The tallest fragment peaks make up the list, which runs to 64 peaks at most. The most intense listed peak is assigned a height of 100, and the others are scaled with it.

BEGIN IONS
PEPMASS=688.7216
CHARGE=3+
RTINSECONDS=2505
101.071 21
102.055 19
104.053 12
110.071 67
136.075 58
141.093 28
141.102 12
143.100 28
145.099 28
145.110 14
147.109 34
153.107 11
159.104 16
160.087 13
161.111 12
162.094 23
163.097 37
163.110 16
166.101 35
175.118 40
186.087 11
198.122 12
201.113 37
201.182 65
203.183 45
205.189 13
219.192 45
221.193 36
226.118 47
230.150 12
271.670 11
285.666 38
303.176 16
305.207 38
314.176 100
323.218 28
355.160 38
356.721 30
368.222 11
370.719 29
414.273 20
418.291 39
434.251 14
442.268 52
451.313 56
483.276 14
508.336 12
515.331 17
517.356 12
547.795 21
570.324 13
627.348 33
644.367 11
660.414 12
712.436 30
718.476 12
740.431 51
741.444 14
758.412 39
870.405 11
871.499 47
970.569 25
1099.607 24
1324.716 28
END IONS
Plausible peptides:
#1 [iTRAQ8plex]-HQGLPQEVLNENLLR [very strong, 99%]
PTMs: an iTRAQ 8-plex tag on the N-terminus; Monoisotopic mass: 2063.1430 Da; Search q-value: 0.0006; Source protein: Alpha-S1-casein (CSN1S1, P02662); Precursor neutral mass: 2063.143 Da; Order taken from the database: P5-Q6, N12-L14
Peak labels:
- b3 2+, 314.176
- immonium H, 110.071
- b1, 442.268
- b4, 740.431
- y7, 871.499
- y1, 175.118
- y6, 758.412
- int. PQE, 355.160
- b2 2+, 285.666
- b3, 627.348
- a4, 712.436
- b4 2+, 370.719
- y11, 1324.716
- y8, 970.569
- y9, 1099.607
- immonium Q, 101.071
- b7 2+, 547.795
- a1, 414.273
- immonium E, 102.055
- y4, 515.331
- b6 2+, 483.276
- b2, 570.324
- y5, 644.367

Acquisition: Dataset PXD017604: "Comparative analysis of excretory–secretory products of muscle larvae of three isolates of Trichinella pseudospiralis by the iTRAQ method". The sample analysed here came from Trichinella pseudospiralis. The sample: material: excretory-secretory products of muscle larvae; time: muscle larva stage; isolates mixed: USA, Australia, Russia (2 channels each). Proteolysis was carried out with trypsin. MS used: Q Exactive.